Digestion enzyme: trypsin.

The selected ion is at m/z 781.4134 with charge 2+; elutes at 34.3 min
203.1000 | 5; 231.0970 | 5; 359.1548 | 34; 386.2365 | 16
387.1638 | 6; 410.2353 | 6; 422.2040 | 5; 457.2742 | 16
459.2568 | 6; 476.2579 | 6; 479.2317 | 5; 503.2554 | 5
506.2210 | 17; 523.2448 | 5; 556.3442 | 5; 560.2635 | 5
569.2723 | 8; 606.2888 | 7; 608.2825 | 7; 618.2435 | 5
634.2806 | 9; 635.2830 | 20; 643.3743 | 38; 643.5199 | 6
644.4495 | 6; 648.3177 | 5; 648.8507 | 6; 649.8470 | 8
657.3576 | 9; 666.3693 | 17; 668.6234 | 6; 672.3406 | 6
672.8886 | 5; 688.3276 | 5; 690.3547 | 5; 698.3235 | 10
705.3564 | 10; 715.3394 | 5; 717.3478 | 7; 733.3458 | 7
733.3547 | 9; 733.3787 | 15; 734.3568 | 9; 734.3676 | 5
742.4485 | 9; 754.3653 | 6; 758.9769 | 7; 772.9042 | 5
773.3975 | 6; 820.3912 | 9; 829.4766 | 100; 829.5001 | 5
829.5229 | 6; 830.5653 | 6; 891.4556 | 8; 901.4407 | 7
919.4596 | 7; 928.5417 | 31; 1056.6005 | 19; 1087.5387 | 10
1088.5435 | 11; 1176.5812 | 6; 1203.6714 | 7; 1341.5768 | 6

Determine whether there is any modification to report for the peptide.
No, there is none to report.

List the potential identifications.
TEQFQVSVSVAPAAK
Match probability: 99%

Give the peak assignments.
{"a(2)": 203.1000, "b(2)": 231.0970, "b(3)": 359.1548, "y(4)": 386.2365, "y(5)": 457.2742, "b(4)": 506.2210, "y(6)": 556.3442, "a(5)": 606.2888, "b(5)": 634.2806, "y(7)": 643.3743, "y(13)-H2O 2+": 657.3576, "y(13) 2+": 666.3693, "a(6)": 705.3564, "b(6)-H2O": 715.3394, "b(6)": 733.3547, "y(8)": 742.4485, "prec-NH3 2+": 772.9042, "b(7)": 820.3912, "y(9)": 829.4766, "a(8)": 891.4556, "b(8)-H2O": 901.4407, "b(8)": 919.4596, "y(10)": 928.5417, "y(11)": 1056.6005, "b(10)-H2O": 1087.5387, "b(10)-H2O isotope": 1088.5435, "b(11)": 1176.5812, "y(12)": 1203.6714}

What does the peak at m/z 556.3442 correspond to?
The signal at m/z 556.3442 corresponds to y(6), namely the last 6 residues (VAPAAK), charge 1+.

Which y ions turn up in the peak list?
y4, y5, y6, y7, y8, y9, y10, y11, y12 and y13.

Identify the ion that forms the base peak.
That peak, m/z 829.4766, is y(9): the last 9 residues (SVSVAPAAK), charge 1+.